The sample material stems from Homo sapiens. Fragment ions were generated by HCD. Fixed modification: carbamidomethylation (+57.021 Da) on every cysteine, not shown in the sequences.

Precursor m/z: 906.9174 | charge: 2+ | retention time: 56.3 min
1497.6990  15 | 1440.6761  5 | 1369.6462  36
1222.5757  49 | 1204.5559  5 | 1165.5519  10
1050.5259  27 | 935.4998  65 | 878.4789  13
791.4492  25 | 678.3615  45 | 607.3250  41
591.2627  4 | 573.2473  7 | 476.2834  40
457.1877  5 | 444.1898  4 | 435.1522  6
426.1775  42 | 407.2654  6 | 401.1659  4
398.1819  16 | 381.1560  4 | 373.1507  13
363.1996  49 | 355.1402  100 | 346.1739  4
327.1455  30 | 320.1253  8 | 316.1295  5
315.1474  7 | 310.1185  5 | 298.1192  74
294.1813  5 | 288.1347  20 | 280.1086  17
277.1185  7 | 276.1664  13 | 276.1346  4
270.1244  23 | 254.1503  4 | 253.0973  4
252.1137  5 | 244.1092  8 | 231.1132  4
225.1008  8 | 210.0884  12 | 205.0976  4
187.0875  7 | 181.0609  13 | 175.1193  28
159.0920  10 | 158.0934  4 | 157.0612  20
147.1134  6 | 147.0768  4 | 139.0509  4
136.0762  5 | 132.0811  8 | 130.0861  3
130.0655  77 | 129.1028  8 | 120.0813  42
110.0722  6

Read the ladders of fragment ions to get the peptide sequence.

The precursor m/z of 906.9174 at charge 2+ translates to a neutral mass of 1811.820 Da.

y fragments, read from the C-terminus, starting with one water and one proton (19.018):
y1 175.1193: +156.1015 = R
y2 276.1664: +101.0471 = T
y3 363.1996: +87.0332 = S
y4 476.2834: +113.0838 = L/I
y5 607.3250: +131.0416 = M
y6 678.3615: +71.0365 = A
y7 791.4492: +113.0877 = L/I
y8 878.4789: +87.0297 = S
y9 935.4998: +57.0209 = G
y10 1050.5259: +115.0261 = D
y11 1165.5519: +115.0260 = D
y12 1222.5757: +57.0238 = G
y13 1369.6462: +147.0705 = F
y14 1440.6761: +71.0299 = A
y15 1497.6990: +57.0229 = G
From: last y ion; to: whole peptide (MH+); difference: 315.13 = a mass that would fit E + W

The b ladder begins at 1.007 (a proton) and is read from the N-terminus:
b2 316.1295: +315.1222 = a mass that would fit E + W
b3 373.1507: +57.0212 = G
b4 444.1898: +71.0391 = A
b5 591.2627: +147.0729 = F

That gives <315.1222>GAFGDDGSLAMLSTR; these steps do not settle the rest. L is written for L/I.

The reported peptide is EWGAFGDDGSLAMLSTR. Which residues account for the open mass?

The gap of 315.1222 is EW, calculated 315.122.
Total: 1811.815 Da calculated, 1811.820 Da from the precursor.

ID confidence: 99%
Ion assignments:
  120.0813 F immonium
  158.0934 y1-NH3
  159.0920 W immonium
  175.1193 y1
  205.0976 int FG
  244.1092 int WG
  276.1346 int GAF
  276.1664 y2
  288.1347 a2
  298.1192 b2-H2O
  315.1474 int WGA
  316.1295 b2
  320.1253 int FGD
  346.1739 y3-NH3
  355.1402 b3-H2O
  363.1996 y3
  373.1507 b3
  426.1775 b4-H2O
  435.1522 int FGDD
  444.1898 b4
  476.2834 y4
  573.2473 b5-H2O
  591.2627 b5
  607.3250 y5
  678.3615 y6
  791.4492 y7
  878.4789 y8
  935.4998 y9
  1050.5259 y10
  1165.5519 y11
  1204.5559 y12-H2O
  1222.5757 y12
  1369.6462 y13
  1440.6761 y14
  1497.6990 y15